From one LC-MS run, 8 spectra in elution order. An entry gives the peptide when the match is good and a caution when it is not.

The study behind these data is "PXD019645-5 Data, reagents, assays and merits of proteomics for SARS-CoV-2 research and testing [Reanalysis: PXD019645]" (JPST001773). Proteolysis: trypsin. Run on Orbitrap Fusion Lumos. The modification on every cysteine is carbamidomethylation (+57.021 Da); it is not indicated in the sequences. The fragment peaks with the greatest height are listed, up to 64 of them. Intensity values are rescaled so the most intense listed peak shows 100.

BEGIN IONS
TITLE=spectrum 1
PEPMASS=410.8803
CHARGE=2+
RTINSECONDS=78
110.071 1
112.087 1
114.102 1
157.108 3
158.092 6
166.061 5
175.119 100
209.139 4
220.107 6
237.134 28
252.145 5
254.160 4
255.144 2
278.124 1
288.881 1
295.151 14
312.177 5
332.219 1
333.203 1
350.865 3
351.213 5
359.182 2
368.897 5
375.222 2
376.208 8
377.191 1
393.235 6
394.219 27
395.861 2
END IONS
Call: unassigned

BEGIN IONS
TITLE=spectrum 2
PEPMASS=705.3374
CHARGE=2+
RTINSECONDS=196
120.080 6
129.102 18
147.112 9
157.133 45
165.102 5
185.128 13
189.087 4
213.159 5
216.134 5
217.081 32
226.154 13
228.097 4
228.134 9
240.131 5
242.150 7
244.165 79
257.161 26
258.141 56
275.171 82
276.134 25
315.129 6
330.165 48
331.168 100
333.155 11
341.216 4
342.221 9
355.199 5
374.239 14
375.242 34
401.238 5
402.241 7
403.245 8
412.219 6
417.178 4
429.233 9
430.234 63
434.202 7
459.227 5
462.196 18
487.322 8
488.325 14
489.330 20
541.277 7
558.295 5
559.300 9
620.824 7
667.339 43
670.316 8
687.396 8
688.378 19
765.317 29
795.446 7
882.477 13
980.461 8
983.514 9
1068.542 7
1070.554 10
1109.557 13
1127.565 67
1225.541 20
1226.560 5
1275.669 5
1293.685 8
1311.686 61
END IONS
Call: not identified

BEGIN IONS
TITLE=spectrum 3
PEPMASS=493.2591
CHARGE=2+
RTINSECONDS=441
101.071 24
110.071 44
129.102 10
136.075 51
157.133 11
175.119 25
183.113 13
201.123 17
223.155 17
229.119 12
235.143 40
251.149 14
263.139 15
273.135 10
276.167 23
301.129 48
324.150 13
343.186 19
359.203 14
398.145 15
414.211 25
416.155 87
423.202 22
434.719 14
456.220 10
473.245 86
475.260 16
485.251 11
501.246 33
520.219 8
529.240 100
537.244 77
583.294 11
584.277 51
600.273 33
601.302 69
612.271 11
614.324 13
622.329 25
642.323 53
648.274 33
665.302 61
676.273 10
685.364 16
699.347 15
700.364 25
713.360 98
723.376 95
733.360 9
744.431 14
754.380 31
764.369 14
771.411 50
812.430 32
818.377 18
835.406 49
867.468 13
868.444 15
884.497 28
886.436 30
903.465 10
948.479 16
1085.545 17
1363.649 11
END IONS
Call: unassigned

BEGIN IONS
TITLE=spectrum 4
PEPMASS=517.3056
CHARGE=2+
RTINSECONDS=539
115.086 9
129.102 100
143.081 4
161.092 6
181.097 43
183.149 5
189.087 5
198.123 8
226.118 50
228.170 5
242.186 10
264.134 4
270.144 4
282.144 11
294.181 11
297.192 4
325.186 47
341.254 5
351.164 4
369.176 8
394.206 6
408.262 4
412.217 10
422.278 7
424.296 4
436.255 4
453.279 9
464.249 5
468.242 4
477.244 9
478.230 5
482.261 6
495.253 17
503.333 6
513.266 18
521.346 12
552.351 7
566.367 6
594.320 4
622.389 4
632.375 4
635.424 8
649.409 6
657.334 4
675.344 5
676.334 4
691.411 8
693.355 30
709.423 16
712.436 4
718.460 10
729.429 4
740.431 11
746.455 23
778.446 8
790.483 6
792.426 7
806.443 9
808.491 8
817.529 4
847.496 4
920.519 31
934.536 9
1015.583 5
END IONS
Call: VKLQPYTGK
Certainty: 70%
Competing matches: anything else, 30%
Interpreted peaks: 468.242 = y4, 693.355 = y6, 806.443 = y7, 934.536 = y8, 228.170 = b2, 341.254 = b3, 566.367 = b5, 729.429 = b6, 129.102 = y1-H2O, 675.344 = y6-H2O, 676.334 = y6-NH3

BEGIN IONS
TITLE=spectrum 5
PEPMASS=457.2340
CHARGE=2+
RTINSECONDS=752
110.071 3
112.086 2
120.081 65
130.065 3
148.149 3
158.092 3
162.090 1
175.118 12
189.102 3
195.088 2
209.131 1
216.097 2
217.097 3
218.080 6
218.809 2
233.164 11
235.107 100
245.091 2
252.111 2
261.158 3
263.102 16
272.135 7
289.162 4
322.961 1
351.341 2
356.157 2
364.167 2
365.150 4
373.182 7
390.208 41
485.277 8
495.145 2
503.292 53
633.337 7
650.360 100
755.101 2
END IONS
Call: no peptide assigned

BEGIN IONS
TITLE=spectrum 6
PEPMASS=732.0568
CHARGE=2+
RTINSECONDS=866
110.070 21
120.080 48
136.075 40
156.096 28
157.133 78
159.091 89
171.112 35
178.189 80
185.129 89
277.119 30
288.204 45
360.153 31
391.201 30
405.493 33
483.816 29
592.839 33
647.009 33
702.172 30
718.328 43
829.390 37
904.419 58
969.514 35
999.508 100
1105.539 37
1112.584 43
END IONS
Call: not identified

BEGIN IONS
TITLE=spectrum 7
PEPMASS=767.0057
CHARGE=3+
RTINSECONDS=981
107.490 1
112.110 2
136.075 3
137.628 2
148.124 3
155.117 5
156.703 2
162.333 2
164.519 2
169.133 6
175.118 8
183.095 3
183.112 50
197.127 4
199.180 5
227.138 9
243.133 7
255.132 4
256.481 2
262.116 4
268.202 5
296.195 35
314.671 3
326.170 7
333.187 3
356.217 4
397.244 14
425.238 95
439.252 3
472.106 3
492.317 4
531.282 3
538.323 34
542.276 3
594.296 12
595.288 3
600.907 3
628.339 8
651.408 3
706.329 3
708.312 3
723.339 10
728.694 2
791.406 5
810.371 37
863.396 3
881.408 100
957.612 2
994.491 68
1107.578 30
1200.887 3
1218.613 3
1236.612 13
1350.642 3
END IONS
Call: no peptide assigned

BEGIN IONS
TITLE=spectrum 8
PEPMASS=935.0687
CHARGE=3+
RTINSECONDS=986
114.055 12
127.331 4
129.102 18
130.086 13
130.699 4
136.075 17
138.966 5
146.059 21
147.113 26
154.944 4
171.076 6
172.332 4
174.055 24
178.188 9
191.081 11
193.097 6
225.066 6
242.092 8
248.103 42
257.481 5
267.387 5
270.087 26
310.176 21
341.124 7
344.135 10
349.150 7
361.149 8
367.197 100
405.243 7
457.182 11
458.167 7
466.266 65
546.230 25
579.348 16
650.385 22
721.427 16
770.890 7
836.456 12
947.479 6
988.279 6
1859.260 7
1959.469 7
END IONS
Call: no reliable match